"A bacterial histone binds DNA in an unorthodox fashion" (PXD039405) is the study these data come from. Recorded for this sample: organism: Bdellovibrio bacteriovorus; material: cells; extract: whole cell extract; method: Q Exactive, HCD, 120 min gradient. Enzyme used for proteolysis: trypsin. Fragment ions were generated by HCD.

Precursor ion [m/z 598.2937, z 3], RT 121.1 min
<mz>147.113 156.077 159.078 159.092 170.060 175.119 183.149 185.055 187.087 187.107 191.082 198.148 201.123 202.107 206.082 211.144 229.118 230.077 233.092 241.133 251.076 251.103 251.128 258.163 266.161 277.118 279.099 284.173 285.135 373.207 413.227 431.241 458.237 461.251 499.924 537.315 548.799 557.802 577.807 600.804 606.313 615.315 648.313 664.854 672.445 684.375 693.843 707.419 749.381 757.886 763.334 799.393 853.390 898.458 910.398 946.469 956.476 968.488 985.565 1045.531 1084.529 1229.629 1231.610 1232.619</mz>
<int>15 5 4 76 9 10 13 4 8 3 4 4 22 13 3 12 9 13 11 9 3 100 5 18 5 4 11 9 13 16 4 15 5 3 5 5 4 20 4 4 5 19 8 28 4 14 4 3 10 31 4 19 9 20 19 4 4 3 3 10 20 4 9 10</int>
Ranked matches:
1. DYWVDIGRLEDFHK, probability 99%
Precursor error: +0.7 ppm
Matched intensity: 52%
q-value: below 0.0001
Source protein: Mannose-1-phosphate guanyltransferase (Bd1685, Q6MME9)
Identified fragments: 147.113 y1; 284.173 y2; 431.241 y3; 557.802 y9²⁺; 1229.629 y10; 615.315 y10²⁺; 664.854 y11²⁺; 757.886 y12²⁺; 279.099 b2; 266.161 y2-H2O; 548.799 y9-H2O²⁺; 606.313 y10-H2O²⁺; 749.381 y12-NH3²⁺; 251.103 a2; 201.123 internal DI-CO; 229.118 internal DI; 285.135 internal FH; 159.092 imm. W